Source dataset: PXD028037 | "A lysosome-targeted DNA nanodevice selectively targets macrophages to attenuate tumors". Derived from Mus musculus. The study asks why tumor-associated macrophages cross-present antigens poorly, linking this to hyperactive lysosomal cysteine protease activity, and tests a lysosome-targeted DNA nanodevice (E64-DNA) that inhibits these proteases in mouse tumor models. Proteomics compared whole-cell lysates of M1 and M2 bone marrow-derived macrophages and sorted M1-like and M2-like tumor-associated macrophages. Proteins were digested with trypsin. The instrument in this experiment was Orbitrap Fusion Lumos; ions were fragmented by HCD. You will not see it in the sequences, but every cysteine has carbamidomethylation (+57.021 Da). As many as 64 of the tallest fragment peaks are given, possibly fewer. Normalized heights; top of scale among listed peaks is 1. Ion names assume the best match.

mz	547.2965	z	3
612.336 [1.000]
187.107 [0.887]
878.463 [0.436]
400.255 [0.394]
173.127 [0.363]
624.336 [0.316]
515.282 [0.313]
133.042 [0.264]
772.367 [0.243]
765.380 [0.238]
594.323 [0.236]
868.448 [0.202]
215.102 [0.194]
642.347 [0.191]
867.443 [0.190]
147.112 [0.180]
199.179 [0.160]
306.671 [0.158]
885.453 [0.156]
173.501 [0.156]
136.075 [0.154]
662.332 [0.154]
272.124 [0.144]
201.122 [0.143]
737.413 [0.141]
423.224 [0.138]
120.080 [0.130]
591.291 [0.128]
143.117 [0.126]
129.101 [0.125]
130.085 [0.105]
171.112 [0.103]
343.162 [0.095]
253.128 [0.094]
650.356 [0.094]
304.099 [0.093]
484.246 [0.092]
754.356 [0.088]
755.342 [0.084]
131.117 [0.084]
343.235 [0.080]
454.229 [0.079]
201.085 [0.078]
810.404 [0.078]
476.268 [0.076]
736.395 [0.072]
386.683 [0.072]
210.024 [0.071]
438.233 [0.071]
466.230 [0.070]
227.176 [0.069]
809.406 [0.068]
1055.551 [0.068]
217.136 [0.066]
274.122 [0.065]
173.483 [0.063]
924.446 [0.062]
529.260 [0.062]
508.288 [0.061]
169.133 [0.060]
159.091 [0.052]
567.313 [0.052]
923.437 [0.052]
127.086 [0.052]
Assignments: 147.11 -> y_1 +K; 343.24 -> y_3 +PV; 400.26 -> y_4 +G; 515.28 -> y_5 +N(deam); 612.34 -> y_6 +P; 306.67 -> y_6++; 772.37 -> y_7 +C; 386.68 -> y_7++; 885.45 -> y_8 +L; 1055.55 -> y_10 +GI; 201.12 -> b_2 +TV; 642.35 -> b_7; 129.10 -> y_1-H2O; 130.09 -> y_1-NH3; 755.34 -> y_7-NH3; 454.23 -> b_5-H2O; 567.31 -> b_6-H2O; 624.34 -> b_7-H2O; 737.41 -> b_8-H2O; 173.13 -> a_2; 143.12 -> VA-CO internal; 171.11 -> VA internal; 199.18 -> IL-CO internal; 201.09 -> AE internal; 227.18 -> IL internal; 272.12 -> AEA internal; 274.12 -> LC internal; 466.23 -> PN(deam)GPV internal; 133.04 -> imm(C(cam))
Peptide call: TVAEALGILCPN(deam)GPVK (confident)
Formula: C72H122N18O23S | Theoretical neutral mass: 1638.8651 Da | Precursor mass error: +1.6 ppm | Matched intensity: 52% | Neutral mass: 1638.868 Da | Order not fixed by the main ion series: T1-V2, A3-L6, P14-V15